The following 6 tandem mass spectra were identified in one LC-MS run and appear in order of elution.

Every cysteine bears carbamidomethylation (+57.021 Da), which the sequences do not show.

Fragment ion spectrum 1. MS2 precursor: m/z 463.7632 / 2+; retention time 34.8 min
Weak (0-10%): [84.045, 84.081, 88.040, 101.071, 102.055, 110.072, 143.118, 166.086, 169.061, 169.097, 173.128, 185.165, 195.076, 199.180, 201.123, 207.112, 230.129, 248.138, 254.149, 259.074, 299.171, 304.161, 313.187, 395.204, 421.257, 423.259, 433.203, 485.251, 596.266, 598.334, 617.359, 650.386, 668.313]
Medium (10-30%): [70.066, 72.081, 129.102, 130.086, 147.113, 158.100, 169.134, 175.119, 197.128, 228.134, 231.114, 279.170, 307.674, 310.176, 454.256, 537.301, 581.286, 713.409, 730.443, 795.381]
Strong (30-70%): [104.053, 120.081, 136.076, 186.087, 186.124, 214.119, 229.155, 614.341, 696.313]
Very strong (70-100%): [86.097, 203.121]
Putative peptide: NVVPWGVR
Confidence: probable
Mods: none; Calculated monoisotopic mass: 925.5134 Da; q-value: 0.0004; From protein: Beta-glucosidase (PSYICH_LOCUS6593, A0A9P0GAV0)
Fragment annotation: 186.124 a2 | 214.119 b2 | 614.341 y5 | 70.066 P immonium | 72.081 V immonium | 175.119 y1 | 307.674 y5^2+ | 713.409 y6 | 313.187 b3

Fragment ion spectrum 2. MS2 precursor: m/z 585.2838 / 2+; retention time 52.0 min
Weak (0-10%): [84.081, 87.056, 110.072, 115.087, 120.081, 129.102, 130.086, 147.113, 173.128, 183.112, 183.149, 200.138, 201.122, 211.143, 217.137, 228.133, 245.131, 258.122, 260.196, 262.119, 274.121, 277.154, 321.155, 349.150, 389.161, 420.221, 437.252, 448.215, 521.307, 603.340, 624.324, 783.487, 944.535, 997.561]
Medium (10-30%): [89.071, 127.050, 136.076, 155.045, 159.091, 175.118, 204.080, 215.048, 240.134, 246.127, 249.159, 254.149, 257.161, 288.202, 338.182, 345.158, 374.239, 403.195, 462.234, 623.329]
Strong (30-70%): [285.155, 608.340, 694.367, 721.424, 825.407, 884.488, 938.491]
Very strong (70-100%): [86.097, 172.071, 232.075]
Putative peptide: ACIMAWVYR
Confidence: confident
Mods: only the fixed ones; Calculated monoisotopic mass: 1168.5522 Da; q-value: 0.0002
Fragment annotation: 232.075 b2 | 86.097 L/I immonium | 825.407 y6 | 938.491 y7 | 694.367 y5 | 623.329 y4 | 136.076 Y immonium | 345.158 b3 | 204.080 a2 | 175.118 y1 | 246.127 internal-CI-CO | 159.091 W immonium | 338.182 y2 | 437.252 y3 | 217.137 internal-IM-CO | 321.155 y2-NH3 | 274.121 internal-CI | 420.221 y3-NH3 | 389.161 internal-MAW | 245.131 internal-IM | 258.122 internal-AW
Another precursor seems to contribute: GNLYISFNIK [z=2] - 147.113 y1 | 172.071 b2 | 260.196 y2 | 285.155 b3 | 374.239 y3 | 448.215 b4 | 521.307 y4 | 608.340 y5 | 721.424 y6 | 884.488 y7

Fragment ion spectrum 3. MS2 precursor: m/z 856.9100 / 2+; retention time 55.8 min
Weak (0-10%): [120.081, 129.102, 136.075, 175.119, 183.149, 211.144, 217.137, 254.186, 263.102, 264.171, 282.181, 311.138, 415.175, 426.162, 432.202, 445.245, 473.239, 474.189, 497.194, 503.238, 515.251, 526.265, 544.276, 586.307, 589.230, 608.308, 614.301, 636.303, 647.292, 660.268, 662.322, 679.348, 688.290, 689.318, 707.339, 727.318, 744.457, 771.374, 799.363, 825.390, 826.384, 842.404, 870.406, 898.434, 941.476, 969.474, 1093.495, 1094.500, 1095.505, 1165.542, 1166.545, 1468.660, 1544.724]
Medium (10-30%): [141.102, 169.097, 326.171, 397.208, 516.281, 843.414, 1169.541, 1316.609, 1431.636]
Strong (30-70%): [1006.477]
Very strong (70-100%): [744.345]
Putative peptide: APIDFYYVPGSAPCR
Confidence: confident
Mods: only the fixed ones; Calculated monoisotopic mass: 1711.8028 Da; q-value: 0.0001; From protein: GST N-terminal domain-containing protein (PSYICH_LOCUS7967, A0A9P0CZ38)
Fragment annotation: 744.345 y7 | 1006.477 y9 | 326.171 internal-PID | 843.414 y8 | 1169.541 y10 | 397.208 b4 | 169.097 b2 | 1431.636 y12 | 1316.609 y11 | 141.102 a2 | 516.281 a5 | 544.276 b5 | 473.239 internal-PIDF | 707.339 b6 | 183.149 internal-PI-CO | 432.202 y3 | 636.303 internal-PIDFY | 679.348 a6 | 1544.724 y13 | 870.406 b7 | 799.363 internal-PIDFYY | 282.181 b3 | 211.144 internal-PI | 415.175 y3-NH3 | 727.318 y7-NH3 | 647.292 y6 | 969.474 b8 | 589.230 internal-DFYY | 503.238 y4 | 842.404 a7 | 175.119 y1 | 136.075 Y immonium | 311.138 internal-FY | 264.171 b3-H2O | 263.102 internal-DF | 941.476 a8 | 254.186 a3 | 120.081 F immonium | 526.265 b5-H2O | 826.384 y8-NH3

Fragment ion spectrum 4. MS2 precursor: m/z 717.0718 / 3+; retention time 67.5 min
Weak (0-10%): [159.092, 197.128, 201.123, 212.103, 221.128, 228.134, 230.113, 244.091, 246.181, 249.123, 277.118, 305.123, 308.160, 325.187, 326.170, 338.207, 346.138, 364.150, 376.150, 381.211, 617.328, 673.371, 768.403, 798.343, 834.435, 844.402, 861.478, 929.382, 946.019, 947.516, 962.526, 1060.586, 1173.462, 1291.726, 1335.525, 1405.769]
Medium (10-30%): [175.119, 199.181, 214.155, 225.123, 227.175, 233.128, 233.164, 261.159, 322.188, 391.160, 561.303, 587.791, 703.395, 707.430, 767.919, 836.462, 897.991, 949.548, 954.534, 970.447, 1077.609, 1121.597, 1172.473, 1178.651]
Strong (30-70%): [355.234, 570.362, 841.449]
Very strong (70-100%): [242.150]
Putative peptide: IQLIFENLTQLEHPNIVK
Confidence: confident
Mods: none; Calculated monoisotopic mass: 2148.1943 Da; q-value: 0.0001; From protein: Nuclear receptor-binding protein homolog (PSYICH_LOCUS15181, A0A9P0D5K3)
Fragment annotation: 242.150 b2 | 355.234 b3 | 570.362 y5 | 841.449 y14^2+ | 1178.651 y10 | 954.534 y16^2+ | 225.123 b2-NH3 | 199.181 internal-LI-CO | 836.462 y7 | 897.991 y15^2+ | 767.919 y13^2+ | 227.175 internal-LI | 949.548 y8 | 703.395 y12^2+ | 261.159 internal-IF | 391.160 internal-FEN | 1077.609 y9 | 214.155 a2 | 233.164 internal-IF-CO | 1060.586 y9-NH3 | 246.181 y2 | 212.103 internal-PN | 325.187 internal-PNI | 230.113 internal-TQ | 249.123 internal-FE-CO | 277.118 internal-FE | 1405.769 y12 | 1291.726 y11 | 946.019 y16-NH3^2+ | 338.207 b3-NH3 | 228.134 internal-NL | 244.091 internal-EN

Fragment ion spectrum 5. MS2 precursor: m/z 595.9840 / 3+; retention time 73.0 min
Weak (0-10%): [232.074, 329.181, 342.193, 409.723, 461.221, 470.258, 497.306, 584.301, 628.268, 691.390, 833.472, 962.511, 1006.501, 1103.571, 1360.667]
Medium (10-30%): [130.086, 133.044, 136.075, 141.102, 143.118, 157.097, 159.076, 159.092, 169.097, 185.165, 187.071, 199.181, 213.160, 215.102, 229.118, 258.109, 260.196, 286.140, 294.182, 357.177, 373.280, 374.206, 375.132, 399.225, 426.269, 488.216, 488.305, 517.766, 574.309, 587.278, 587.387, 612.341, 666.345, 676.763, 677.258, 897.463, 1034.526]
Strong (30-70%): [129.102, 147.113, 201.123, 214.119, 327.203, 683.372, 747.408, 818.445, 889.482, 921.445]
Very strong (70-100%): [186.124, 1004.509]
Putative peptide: NVLVADAVDAACVDLLK
Confidence: confident
Mods: only the fixed ones; Calculated monoisotopic mass: 1784.9342 Da; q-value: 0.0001; From protein: D-3-phosphoglycerate dehydrogenase (PSYICH_LOCUS5887, A0A9P0CTQ6)
Fragment annotation: 186.124 a2 | 1004.509 y9 | 747.408 y6 | 214.119 b2 | 818.445 y7 | 327.203 b3 | 129.102 y1-H2O | 147.113 y1 | 201.123 internal-DL-CO | 683.372 b7 | 889.482 y8 | 426.269 b4 | 488.305 y4 | 185.165 internal-VL-CO | 587.387 y5 | 373.280 y3 | 286.140 internal-VAD | 187.071 internal-AD | 612.341 b6 | 375.132 internal-CVD | 260.196 y2 | 213.160 internal-VL | 666.345 b7-NH3 | 258.109 internal-ADA | 159.076 internal-AD-CO | 130.086 y1-NH3 | 357.177 internal-VADA | 229.118 internal-DL | 399.225 internal-LVAD | 215.102 internal-VD | 374.206 y6^2+ | 133.044 C(cam) immonium | 897.463 b9 | 488.216 internal-CVDL | 1103.571 y10 | 409.723 y7^2+ | 497.306 b5 | 232.074 internal-AC | 1360.667 y13

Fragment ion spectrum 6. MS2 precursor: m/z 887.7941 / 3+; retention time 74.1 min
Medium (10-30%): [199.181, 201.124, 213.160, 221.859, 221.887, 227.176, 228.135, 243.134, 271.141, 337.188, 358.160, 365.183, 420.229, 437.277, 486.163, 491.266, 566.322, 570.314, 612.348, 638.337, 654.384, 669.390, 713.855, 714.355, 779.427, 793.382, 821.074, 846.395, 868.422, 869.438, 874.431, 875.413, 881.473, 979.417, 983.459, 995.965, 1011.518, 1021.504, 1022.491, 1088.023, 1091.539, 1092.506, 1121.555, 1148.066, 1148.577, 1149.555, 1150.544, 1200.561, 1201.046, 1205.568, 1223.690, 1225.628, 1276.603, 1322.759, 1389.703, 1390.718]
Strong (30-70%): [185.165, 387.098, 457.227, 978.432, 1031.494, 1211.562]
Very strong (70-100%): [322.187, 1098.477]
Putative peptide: VIDELVKPLTDVQIDDTEFACLK
Confidence: confident
Mods: only the fixed ones; Calculated monoisotopic mass: 2660.3619 Da; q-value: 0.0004; From protein: Hepatocyte nuclear factor 4 (PSYICH_LOCUS2949, A0A9P0G8S5)
Fragment annotation: 1098.477 y9 | 1211.562 y10 | 185.165 a2 | 457.227 b4 | 358.160 internal-IDE | 1223.690 b11 | 213.160 b2 | 669.390 b6 | 570.314 b5 | 868.422 y7 | 638.337 y5 | 420.229 y3 | 491.266 y4 | 983.459 y8 | 612.348 b11^2+ | 1322.759 b12

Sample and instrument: Sample source (organism): Psylliodes chrysocephalus. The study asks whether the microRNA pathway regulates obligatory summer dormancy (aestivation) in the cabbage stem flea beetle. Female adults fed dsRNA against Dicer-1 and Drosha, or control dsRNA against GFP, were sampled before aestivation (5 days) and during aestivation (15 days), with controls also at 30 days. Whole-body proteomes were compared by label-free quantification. Conditions of this sample: material: whole body, adult females (pool of 4). Proteolysis was carried out with trypsin. The measurements used Q Exactive as the mass spectrometer and HCD for fragmentation.